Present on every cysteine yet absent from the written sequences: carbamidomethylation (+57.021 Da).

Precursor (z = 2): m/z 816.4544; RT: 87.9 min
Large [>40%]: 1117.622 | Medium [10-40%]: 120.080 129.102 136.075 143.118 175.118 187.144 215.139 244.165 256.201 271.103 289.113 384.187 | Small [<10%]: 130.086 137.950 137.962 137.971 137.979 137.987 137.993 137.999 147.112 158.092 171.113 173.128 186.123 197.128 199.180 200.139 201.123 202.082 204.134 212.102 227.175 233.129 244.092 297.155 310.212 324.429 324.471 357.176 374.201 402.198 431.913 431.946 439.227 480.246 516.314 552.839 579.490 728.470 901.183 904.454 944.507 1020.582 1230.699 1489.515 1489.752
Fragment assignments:
1117.622 → y9
271.103 → b3-H2O
384.187 → b4-H2O
175.118 → y1
136.075 → Imm-Y
289.113 → b3
201.123 → internal SL
202.082 → b2
1020.582 → y8
402.198 → b4
728.470 → y6
1230.699 → y10
173.128 → internal SL-CO
516.314 → y4
199.180 → internal LL-CO
374.201 → a4
158.092 → y1-NH3
227.175 → internal LL
Potential peptides:
1) SNSLLPYELVEIVR (very strong, 99%)
Calculated monoisotopic mass: 1630.8930 Da
Precursor error: +0.8 ppm
Intensity explained: 47%
Cleavages seen: 8 of 13
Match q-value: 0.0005

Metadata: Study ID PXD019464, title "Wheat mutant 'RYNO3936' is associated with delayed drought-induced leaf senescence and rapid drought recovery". The analysed material came from Triticum aestivum. Recorded for this sample: material: leaf. Peptides were produced with trypsin as the protease. MS/MS acquired on Orbitrap Fusion.